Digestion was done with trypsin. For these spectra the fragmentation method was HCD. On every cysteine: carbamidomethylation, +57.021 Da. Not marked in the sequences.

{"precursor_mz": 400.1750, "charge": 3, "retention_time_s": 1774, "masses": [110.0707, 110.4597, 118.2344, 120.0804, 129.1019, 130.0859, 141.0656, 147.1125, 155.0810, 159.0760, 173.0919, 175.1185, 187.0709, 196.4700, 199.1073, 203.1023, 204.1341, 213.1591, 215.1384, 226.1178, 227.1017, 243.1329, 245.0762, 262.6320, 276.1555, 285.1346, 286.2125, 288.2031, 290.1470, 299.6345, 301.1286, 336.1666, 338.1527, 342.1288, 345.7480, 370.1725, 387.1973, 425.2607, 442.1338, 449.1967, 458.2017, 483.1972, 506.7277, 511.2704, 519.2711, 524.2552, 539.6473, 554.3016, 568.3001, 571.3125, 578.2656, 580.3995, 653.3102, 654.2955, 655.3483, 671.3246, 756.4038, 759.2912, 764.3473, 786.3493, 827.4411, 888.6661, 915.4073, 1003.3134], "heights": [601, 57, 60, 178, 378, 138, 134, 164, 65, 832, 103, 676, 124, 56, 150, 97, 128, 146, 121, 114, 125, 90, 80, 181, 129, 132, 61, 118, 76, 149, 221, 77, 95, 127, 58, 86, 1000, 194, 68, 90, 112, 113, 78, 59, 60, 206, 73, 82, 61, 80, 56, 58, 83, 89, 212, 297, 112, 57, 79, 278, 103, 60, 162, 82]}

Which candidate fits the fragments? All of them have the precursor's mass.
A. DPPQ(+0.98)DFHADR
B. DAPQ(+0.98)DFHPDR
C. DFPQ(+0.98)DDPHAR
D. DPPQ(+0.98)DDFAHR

Candidate B. Matching the b and y ions to the spectrum gives 2 for A, 11 for B, 1 for C and 1 for D.

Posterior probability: 0.99
Peak identities: 387.20 is y3; 159.08 is a2; 175.12 is y1; 110.07 is immonium H; 671.32 is y5; 786.35 is y6; 524.26 is y4; 262.63 is y4²⁺; 120.08 is immonium F; 199.11 is PQ(+0.98)-CO internal; 285.13 is FH internal; 342.13 is PQ(+0.98)D internal; 227.10 is PQ(+0.98) internal; 187.07 is b2; 458.20 is y7²⁺; 338.15 is y8³⁺; 449.20 is y7-H2O²⁺; 654.30 is y5-NH3; 370.17 is y3-NH3; 653.31 is y5-H2O; 245.08 is Q(+0.98)D internal; 506.73 is y8²⁺; 336.17 is y5²⁺; 290.15 is y2